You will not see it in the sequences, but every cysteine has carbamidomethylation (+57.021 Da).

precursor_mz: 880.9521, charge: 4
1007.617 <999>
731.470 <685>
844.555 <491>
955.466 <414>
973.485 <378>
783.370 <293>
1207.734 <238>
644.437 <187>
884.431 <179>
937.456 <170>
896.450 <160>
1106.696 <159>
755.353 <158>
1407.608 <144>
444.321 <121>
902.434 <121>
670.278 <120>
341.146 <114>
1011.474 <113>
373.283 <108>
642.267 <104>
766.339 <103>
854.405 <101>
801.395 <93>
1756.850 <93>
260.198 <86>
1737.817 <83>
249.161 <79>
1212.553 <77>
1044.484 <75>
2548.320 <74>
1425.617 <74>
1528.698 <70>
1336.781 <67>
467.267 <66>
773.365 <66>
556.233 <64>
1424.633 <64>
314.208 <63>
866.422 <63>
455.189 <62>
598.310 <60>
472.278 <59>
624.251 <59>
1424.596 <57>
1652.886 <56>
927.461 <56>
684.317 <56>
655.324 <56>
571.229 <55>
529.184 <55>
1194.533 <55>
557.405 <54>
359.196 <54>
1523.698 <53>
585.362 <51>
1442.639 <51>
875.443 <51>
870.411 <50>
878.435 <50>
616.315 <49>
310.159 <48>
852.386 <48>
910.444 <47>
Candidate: SLLGGGMGGATAPGADNTNLIDNSETVYISSLALLK
Assignment confidence: 0.99
Calculated monoisotopic mass: 3519.7767 Da; Matched intensity: 63%; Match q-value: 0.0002; Source protein: MPN domain-containing protein (SMACR_01502, A0A8S8ZL55); Protein positions: 6-41; Protein's organism: Sordaria macrospora; Measured neutral mass: 3519.779 Da; Order not fixed by the main ion series: S1-L3, G4-M7, G8-A10, P13-T18, N19-I21, D22-S24, L35-K36
Peak identities:
ion	m/z
y2+	260.198
b3+	314.208
internal PGAD	341.146
internal SSLA	359.196
y3+	373.283
y4+	444.321
internal PGADN	455.189
b6-H2O+	467.267
y5+	557.405
b7-H2O+	598.310
b7+	616.315
y6+	644.437
b8-H2O+	655.324
y7+	731.470
b10+	801.395
y8+	844.555
b11-H2O+	884.431
b11+	902.434
b12-H2O+	955.466
b12+	973.485
y9+	1007.617
y10+	1106.696
y11+	1207.734
y12+	1336.781
b18+	1528.698
y15+	1652.886
b20-H2O+	1737.817
y24+	2548.320

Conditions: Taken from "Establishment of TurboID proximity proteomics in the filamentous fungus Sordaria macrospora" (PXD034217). Material from Sordaria macrospora was analysed. Recorded for this sample: material: mycelium; medium: Sordaria Westergaard's medium with 50 nM biotin and 40 mg/L arginine; time: 4 days growth; treatment: biotin boost 10 µM, 30 min; extract: biotin affinity purification (Strep-Tactin). The protease used was trypsin. Which instrument? Q Exactive HF. Note that fragments of known charge are reported as if singly charged.